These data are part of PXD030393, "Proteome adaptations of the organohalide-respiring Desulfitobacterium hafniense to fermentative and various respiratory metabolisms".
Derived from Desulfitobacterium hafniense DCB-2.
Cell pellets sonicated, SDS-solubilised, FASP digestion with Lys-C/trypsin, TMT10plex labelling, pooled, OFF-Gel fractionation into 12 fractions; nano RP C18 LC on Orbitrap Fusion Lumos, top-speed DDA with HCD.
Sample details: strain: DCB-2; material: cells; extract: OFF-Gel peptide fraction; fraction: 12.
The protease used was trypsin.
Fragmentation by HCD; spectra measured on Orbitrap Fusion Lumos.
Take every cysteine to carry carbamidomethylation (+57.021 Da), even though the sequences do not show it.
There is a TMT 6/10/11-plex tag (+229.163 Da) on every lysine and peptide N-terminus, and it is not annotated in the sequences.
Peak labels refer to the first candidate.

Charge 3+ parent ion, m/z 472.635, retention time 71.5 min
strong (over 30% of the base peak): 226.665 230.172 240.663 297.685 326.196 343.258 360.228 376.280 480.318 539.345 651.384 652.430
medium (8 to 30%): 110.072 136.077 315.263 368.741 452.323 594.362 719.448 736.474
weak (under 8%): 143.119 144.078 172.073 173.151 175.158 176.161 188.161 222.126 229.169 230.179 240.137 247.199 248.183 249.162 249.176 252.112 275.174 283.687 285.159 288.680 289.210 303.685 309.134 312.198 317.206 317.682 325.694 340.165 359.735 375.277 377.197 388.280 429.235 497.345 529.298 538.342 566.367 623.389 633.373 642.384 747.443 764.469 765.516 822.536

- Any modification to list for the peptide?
  No, nothing to report.

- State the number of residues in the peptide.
  8 residues.

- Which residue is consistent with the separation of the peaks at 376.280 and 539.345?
  Spacing 163.065 -> tyrosine (Y), residue mass 163.063.

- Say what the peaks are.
  110.072 immonium H; 136.077 immonium Y; 144.078 int(NG-CO); 172.073 int(NG); 230.172 whole tag; 240.663 b2²⁺; 252.112 int(HN); 285.159 int(NGI); 288.680 b3-H2O²⁺; 297.685 b3²⁺; 309.134 int(HNG); 315.263 a1; 317.682 b4-NH3²⁺; 326.196 b4²⁺; 343.258 b1; 376.280 y1; 452.323 a2; 480.318 b2; 539.345 y2; 566.367 a3; 594.362 b3; 623.389 a4; 633.373 b4-H2O; 651.384 b4; 652.430 y3; 736.474 a5; 747.443 b5-NH3; 764.469 b5; 765.516 y4; 822.536 y5

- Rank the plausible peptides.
  LHNGILYK (99%)

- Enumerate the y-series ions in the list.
  y1, y2, y3, y4 and y5.

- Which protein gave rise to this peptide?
  Radical SAM domain protein (Dhaf_4178, B8FTU4), residues 367 to 374.